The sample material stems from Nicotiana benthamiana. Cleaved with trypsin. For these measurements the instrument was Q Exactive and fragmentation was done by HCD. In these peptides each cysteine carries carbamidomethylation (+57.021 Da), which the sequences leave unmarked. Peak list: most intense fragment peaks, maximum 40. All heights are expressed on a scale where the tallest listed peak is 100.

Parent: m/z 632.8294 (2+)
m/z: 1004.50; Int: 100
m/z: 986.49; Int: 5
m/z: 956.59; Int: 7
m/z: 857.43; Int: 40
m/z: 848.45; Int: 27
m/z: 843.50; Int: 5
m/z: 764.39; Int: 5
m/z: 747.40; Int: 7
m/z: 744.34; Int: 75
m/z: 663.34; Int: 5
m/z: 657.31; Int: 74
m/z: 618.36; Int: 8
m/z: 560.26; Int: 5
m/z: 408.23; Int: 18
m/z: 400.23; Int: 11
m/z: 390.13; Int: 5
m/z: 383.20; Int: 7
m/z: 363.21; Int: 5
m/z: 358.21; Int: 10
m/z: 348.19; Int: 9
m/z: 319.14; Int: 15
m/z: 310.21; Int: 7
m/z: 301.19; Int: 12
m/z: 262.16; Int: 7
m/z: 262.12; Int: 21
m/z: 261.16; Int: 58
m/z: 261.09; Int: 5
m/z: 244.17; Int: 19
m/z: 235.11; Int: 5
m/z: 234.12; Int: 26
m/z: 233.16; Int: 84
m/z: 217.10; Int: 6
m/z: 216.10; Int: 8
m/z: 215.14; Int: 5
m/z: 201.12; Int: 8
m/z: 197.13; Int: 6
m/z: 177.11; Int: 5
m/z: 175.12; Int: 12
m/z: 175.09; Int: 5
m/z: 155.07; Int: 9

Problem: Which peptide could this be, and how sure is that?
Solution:
1. FIFLSPCPQR | 99%

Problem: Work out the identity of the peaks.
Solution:
y_1 175.12
y_3 400.23
y_4 560.26
y_5 657.31
y_6 744.34
y_7 857.43
y_8 1004.50
b_2 261.16
b_3 408.23
y_3-NH3 383.20
y_8-H2O 986.49
a_2 233.16
internal LS 201.12
internal FLS 348.19

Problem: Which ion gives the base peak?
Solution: m/z 1004.50 = y_8; the last 8 residues (FLSPCPQR), charge 1+.

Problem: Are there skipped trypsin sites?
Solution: No, none.

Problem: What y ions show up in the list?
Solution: y1, y3, y4, y5, y6, y7 and y8.

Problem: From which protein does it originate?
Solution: ABC-type xenobiotic transporter (LOC104210647, A0A1U7V817, Nicotiana sylvestris), residues 44 to 53 (other genes whose proteins hold it: 2).